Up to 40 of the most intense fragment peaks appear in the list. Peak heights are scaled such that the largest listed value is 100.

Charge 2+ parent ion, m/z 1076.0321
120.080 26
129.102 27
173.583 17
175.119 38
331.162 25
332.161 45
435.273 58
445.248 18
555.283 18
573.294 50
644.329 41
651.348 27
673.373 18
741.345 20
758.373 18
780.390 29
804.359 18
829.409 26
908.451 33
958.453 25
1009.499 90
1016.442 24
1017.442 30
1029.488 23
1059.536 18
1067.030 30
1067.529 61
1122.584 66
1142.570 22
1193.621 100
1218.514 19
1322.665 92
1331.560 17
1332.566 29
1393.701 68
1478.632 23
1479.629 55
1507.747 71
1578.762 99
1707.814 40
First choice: KSDLEANAEALTQETDFLR (confidence 99%)
Modified residues: none
Calculated monoisotopic mass: 2150.0491 Da
Error: +0.2 ppm
Intensity explained: 71%
Bond coverage: 14 of 18
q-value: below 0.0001
Observed mass: 2150.050 Da
Peak labels:
120.080 26 <imm F>
129.102 27 <?>
173.583 17 <?>
175.119 38 <y1>
331.162 25 <b3>
332.161 45 <?>
435.273 58 <y3>
445.248 18 <?>
555.283 18 <b5-H2O>
573.294 50 <b5>
644.329 41 <b6>
651.348 27 <y5>
673.373 18 <?>
741.345 20 <b7-NH3>
758.373 18 <b7>
780.390 29 <y6>
804.359 18 <?>
829.409 26 <b8>
908.451 33 <y7>
958.453 25 <b9>
1009.499 90 <y8>
1016.442 24 <?>
1017.442 30 <?>
1029.488 23 <b10>
1059.536 18 <?>
1067.030 30 <p-H2O++>
1067.529 61 <p-NH3++>
1122.584 66 <y9>
1142.570 22 <b11>
1193.621 100 <y10>
1218.514 19 <?>
1322.665 92 <y11>
1331.560 17 <?>
1332.566 29 <?>
1393.701 68 <y12>
1478.632 23 <?>
1479.629 55 <?>
1507.747 71 <y13>
1578.762 99 <?>
1707.814 40 <y15>
Another precursor seems to contribute: SPFLQVFNNSPDESSYYR [z=2] - b3 332.161, b4 445.248, y6 804.359, y8 1016.442, y11 1331.560, y12 1478.632

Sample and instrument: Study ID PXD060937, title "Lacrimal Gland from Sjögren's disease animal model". Sample: Mus musculus. Sample details: material: lacrimal gland; strain: BALB/c; health: healthy control; time: 38 weeks of age; extract: urea lysate, S-Trap tryptic digest. Enzyme used for proteolysis: trypsin. Acquisition: HCD on Orbitrap Fusion ETD.